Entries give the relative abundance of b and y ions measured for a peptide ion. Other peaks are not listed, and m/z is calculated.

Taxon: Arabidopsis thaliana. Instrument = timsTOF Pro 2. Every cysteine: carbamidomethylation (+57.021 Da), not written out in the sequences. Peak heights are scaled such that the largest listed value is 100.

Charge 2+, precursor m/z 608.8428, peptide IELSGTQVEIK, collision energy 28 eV
243.13 95 b2
356.22 82 b3
488.31 75 y4
616.37 38 y5
774.44 52 y7
828.45 39 b8
861.47 100 y8
974.55 63 y9
1103.59 80 y10

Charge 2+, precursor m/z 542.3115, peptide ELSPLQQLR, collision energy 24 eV
243.13 100 b2
416.26 63 y3
544.32 58 y4
657.40 86 y5
754.46 62 y6
841.49 55 y7

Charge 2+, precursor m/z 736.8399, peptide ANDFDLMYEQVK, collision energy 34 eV
374.24 28 y3
448.18 51 b4
503.28 100 y4
563.21 52 b5
666.35 79 y5
676.29 32 b6
797.39 35 y6
910.47 82 y7
1025.50 43 y8
1172.57 5 y9
1287.59 31 y10